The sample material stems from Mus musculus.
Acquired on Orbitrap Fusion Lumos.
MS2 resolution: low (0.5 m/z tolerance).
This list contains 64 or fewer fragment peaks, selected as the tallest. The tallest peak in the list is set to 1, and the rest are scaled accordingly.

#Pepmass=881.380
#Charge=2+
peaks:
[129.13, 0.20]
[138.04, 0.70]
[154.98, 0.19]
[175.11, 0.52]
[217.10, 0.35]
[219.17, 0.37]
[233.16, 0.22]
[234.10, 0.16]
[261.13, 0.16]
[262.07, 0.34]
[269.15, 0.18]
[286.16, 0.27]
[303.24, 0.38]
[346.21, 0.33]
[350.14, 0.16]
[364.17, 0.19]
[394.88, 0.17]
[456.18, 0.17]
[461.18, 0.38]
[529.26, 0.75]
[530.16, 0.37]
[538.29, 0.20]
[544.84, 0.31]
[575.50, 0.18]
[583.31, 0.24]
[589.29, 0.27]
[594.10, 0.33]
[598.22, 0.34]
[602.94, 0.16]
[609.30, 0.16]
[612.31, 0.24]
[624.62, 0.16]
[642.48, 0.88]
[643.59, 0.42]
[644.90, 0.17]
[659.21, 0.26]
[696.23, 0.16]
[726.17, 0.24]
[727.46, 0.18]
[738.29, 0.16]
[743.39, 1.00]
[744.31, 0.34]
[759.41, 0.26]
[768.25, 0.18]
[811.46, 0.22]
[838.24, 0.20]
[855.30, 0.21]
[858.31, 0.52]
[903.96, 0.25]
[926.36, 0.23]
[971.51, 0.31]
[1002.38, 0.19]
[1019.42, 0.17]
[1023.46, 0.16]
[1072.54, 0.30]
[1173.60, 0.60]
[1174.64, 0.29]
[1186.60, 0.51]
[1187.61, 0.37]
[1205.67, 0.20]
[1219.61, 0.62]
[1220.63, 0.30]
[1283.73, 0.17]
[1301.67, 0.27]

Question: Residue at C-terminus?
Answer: R, arginine.

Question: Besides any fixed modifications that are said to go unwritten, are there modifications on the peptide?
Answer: Yes. Mods: phosphorylation on S10.

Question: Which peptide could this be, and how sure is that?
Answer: DTFNPYAEKS(+79.97)PEQR (confidence 0.99)

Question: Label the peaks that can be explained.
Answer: 529.26 is y4; 175.11 is y1; 1186.60 is y10-98; 461.18 is b4-17; 303.24 is y2; 217.10 is b2; 598.22 is y5-98; 594.10 is y10-98^2+ or y9^2+; 346.21 is b3-18; 286.16 is y2-17; 364.17 is b3; 738.29 is b6; 696.23 is y5